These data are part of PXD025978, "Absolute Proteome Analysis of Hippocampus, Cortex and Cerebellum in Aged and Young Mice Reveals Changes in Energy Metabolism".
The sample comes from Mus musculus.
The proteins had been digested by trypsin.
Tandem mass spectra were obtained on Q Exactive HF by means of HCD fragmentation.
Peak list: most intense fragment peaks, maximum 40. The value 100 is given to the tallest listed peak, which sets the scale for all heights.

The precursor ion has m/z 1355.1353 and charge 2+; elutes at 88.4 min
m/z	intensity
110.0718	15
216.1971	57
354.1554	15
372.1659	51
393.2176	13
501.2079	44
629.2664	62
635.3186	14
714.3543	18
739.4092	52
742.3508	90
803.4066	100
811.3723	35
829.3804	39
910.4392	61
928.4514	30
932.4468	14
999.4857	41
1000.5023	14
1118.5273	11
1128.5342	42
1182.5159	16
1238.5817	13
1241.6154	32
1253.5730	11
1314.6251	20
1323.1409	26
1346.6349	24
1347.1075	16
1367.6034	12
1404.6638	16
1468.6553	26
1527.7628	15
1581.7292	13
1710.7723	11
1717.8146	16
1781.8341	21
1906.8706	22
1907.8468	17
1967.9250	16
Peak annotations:
393.2176 y3 +M(+15.99)VK
635.3186 y5 +NQ
803.4066 y7 +PA
932.4468 y8 +E
1182.5159 y10 +CF
1253.5730 y11 +A
1367.6034 y12 +N
1468.6553 y13 +T
1581.7292 y14 +I
1710.7723 y15 +E
1781.8341 y16 +A
1967.9250 y18 +SV
372.1659 b3 +AYH
501.2079 b4 +E
629.2664 b5 +Q
742.3508 b6 +L
829.3804 b7 +S
928.4514 b8 +V
999.4857 b9 +A
1128.5342 b10 +E
1241.6154 b11 +I
1527.7628 b14 +TNA
1906.8706 b17 +CFE
739.4092 y7-CH4SO
1118.5273 y10-CH4SO
1404.6638 y13-CH4SO
1717.8146 y16-CH4SO
354.1554 b3-H2O
811.3723 b7-H2O
910.4392 b8-H2O
714.3543 a6
1323.1409 precursor-CH4SO++
1346.6349 precursor-NH3++
110.0718 imm. H
Top candidate: AYHEQLSVAEITNACFEPANQM(+15.99)VK
Certainty: 0.99
Competing matches: none found
Chemical formula: C117H181N31O39S2; Error: -0.5 ppm; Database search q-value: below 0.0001; Order not fixed by the main ion series: A1-H3, C15-F16, P18-A19, N20-Q21, M22-K24